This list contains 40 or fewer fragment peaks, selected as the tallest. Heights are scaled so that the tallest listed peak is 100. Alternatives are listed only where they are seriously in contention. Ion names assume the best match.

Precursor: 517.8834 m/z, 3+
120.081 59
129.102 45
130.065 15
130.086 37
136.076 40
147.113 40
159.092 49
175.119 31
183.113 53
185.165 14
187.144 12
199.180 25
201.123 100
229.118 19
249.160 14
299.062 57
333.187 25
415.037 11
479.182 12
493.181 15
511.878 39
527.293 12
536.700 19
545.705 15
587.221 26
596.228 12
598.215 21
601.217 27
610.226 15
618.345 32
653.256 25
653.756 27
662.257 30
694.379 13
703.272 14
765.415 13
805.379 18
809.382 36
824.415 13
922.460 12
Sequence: no reliable match
Precursor neutral mass: 1550.628 Da

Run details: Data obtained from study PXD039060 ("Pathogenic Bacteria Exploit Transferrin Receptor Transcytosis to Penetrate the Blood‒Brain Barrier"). Organism of origin: Homo sapiens. Sample conditions: strain: HBMEC (human brain microvascular endothelial cells). Enzymatic digestion was performed using trypsin. Tandem mass spectra were obtained on Q Exactive HF by means of HCD fragmentation.